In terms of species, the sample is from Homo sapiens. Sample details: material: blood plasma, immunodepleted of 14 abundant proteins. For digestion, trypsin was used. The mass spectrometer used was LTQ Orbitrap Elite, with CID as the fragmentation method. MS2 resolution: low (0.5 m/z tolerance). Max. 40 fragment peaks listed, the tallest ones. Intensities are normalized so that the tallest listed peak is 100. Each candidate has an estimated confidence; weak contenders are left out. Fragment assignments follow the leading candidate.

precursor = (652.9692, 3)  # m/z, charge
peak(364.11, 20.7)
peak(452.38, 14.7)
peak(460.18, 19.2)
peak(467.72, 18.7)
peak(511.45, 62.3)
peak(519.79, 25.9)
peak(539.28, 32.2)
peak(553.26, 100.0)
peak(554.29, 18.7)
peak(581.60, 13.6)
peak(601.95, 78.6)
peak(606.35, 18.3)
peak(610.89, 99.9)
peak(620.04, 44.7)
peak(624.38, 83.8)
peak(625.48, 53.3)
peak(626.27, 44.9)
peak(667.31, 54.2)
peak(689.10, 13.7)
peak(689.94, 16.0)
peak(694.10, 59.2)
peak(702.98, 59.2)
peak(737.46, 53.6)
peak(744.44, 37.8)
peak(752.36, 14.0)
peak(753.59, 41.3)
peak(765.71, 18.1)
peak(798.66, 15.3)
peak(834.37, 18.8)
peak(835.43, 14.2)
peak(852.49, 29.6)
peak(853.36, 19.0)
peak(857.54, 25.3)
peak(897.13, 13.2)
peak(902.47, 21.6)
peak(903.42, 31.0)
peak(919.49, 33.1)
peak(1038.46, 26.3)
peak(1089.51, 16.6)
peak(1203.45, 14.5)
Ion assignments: 452.38 y(4) | 624.38 y(6) | 737.46 y(7) | 852.49 y(8) | 1038.46 y(9) | 519.79 y(9)(2+) | 919.49 b(7) | 460.18 b(7)(2+) | 610.89 b(9)(2+) | 667.31 b(10)(2+) | 702.98 b(11)(2+) | 753.59 b(12)(2+) | 606.35 y(6)-H2O | 902.47 b(7)-NH3 | 601.95 b(9)-H2O(2+) | 694.10 b(11)-H2O(2+) | 897.13 b(15)-H2O(2+) | 553.26 y(5) or b(8)(2+) | 744.44 b(12)-H2O(2+) or a(6) | 853.36 y(8) M+1
Proposed peptide: QGDREWFWDLATGTM(ox)K
Chance of being right: 90%
Calculated monoisotopic mass: 1955.8836 Da | Error: +1.1 ppm | Backbone bonds with an ion: 6 of 15 | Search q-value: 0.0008 | Protein: Hemopexin (HPX, P02790) | Protein positions: 163-178 | Measured neutral mass: 1955.886 Da | Cleavage: one end was not made by the enzyme